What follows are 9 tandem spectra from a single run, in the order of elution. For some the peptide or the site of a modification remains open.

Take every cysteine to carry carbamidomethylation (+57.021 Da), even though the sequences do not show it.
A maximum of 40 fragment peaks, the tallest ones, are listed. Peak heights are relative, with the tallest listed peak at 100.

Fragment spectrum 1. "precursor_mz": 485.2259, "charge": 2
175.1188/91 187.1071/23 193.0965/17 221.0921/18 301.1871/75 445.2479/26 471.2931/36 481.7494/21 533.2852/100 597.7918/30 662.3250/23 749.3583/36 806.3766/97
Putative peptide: GYALTCER - weak
Ions assigned: y1 175.1188; y6 749.3583; b2 221.0921; a2 193.0965

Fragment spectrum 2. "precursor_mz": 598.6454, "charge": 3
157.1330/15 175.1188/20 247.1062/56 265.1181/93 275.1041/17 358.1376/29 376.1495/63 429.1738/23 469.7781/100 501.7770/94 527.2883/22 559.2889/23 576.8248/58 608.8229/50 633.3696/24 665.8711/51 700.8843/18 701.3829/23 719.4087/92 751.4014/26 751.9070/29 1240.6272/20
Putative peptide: EYTALVDQRPVSM(+15.99)IR - strong
Ions assigned: y8-CH4SO^2 469.7781; y8^2 501.7770; a2 265.1181; y13-CH4SO^2 719.4087; b3-H2O 376.1495; y10-CH4SO^2 576.8248; y10^2 608.8229; y13^2 iso1 751.9070; y13^2 751.4014; y12^2 iso1 701.3829; y9^2 559.2889; y9-CH4SO^2 527.2883; y1 175.1188; y12^2 700.8843; b2-H2O 275.1041

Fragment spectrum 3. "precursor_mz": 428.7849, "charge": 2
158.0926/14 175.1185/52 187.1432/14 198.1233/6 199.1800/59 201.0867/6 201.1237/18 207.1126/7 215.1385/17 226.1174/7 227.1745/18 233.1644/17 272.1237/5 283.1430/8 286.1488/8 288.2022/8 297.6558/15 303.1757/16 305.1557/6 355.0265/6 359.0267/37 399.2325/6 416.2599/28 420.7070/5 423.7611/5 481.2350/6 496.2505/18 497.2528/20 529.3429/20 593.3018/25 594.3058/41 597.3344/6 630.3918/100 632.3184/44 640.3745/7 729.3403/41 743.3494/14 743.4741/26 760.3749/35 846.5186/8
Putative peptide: ILTIIGAR - strong
Ions assigned: y6 630.3918; a2 199.1800; y1 175.1185; y4 416.2599; y7 743.4741; y5 529.3429; b2 227.1745; internal LT 215.1385; y3 303.1757; internal LT-CO 187.1432; y1-NH3 158.0926; y3-NH3 286.1488; y4-NH3 399.2325

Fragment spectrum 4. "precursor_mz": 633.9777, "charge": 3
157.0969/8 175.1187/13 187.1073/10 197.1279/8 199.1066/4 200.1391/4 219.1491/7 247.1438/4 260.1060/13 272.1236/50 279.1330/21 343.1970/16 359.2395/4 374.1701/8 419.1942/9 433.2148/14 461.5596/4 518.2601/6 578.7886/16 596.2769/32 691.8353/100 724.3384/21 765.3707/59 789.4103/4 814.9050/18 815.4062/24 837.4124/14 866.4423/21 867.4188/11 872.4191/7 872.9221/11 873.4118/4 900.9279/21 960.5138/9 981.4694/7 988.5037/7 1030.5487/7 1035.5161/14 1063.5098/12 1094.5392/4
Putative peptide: not identified

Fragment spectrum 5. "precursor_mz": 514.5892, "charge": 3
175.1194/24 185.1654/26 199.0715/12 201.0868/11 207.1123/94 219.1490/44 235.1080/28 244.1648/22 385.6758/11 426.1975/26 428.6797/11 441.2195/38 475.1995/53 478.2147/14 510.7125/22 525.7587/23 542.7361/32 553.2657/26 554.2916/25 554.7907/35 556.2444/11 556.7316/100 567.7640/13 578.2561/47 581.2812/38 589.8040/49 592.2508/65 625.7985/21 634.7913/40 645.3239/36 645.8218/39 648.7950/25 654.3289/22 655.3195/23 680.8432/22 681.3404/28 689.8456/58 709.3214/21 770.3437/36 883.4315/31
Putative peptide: not identified

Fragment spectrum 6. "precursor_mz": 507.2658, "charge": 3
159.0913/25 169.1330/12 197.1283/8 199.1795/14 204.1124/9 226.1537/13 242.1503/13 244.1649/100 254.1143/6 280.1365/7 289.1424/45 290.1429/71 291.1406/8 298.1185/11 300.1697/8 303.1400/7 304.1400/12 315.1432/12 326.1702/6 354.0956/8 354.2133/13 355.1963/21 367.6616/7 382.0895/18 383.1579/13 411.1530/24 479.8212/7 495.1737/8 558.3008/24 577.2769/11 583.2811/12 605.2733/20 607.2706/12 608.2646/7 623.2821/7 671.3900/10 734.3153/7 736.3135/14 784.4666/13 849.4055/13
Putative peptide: none found

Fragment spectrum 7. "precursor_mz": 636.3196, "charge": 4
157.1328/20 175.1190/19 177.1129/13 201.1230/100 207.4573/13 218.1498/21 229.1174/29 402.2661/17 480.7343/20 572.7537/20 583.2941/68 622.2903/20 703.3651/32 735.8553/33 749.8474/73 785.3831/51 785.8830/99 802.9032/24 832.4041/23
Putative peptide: no confident match

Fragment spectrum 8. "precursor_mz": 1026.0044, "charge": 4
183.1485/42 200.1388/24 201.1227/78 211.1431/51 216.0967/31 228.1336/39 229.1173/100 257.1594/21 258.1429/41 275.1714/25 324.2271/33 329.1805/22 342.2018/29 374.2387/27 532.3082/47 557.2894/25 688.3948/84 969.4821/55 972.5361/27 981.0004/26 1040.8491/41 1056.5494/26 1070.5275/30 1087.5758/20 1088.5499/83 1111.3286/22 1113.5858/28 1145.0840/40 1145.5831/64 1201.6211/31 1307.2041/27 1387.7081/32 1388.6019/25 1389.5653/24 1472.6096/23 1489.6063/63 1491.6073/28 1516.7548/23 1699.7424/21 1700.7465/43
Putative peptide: none found

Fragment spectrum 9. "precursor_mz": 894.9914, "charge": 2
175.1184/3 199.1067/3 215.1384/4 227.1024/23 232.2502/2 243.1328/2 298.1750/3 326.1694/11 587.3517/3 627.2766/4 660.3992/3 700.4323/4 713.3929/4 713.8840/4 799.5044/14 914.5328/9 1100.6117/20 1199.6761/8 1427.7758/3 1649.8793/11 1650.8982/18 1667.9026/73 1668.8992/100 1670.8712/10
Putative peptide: not identified

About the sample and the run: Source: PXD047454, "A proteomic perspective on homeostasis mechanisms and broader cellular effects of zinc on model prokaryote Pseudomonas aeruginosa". The sample comes from Pseudomonas aeruginosa PAO1. Proteomic study of how zinc availability affects Pseudomonas aeruginosa, comparing cultures grown in M9 minimal medium with or without 14.2 µM added Zn2+. Strain MPAO1 and a cntM knockout unable to make the zinc-complexing metabolite pseudopaline were used, with biological triplicates analysed by both DDA and DIA. Sample conditions: material: cells; medium: M9 minimal medium; time: 16 h (mid-log phase). Peptides were generated by digestion with trypsin. Instrument of acquisition: Q Exactive.